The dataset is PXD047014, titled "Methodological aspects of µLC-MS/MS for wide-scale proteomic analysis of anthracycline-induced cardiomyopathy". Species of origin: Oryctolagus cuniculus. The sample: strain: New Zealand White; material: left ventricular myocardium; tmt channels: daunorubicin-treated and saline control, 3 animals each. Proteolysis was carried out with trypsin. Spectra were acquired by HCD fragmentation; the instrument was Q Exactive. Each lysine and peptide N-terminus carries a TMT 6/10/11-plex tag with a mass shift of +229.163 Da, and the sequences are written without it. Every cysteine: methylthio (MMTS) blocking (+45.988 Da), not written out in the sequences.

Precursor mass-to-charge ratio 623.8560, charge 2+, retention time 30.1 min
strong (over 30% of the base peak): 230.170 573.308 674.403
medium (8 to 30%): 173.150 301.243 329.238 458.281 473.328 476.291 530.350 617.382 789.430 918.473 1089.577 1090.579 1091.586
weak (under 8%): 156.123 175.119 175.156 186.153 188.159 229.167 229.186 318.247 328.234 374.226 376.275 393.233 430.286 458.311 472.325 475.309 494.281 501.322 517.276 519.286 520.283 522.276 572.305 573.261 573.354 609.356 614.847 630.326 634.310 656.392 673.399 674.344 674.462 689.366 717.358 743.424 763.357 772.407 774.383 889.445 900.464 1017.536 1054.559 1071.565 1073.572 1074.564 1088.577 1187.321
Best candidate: VEN[Deamidated]GSGPK 99%
Elemental formula: C48[13C]8H93N11[15N]2O18
Theoretical neutral mass: 1245.6971 Da
Share of listed intensity explained: 69%
Backbone bonds with an ion: 7 of 7
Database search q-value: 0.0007
Protein's organism: Oryctolagus cuniculus
Neutral mass: 1245.697 Da
Residues whose order the peaks leave open: none
Annotation: 230.170 -> tag ion | 301.243 -> a1 | 329.238 -> b1 | 376.275 -> y1 | 430.286 -> a2 | 458.281 -> b2 | 473.328 -> y2 | 530.350 -> y3 | 573.308 -> b3 | 614.847 -> p-18(2+) | 617.382 -> y4 | 630.326 -> b4 | 656.392 -> y5-18 | 674.403 -> y5 | 689.366 -> a5 | 717.358 -> b5 | 772.407 -> y6-17 | 774.383 -> b6 | 789.430 -> y6 | 900.464 -> y7-18 | 918.473 -> y7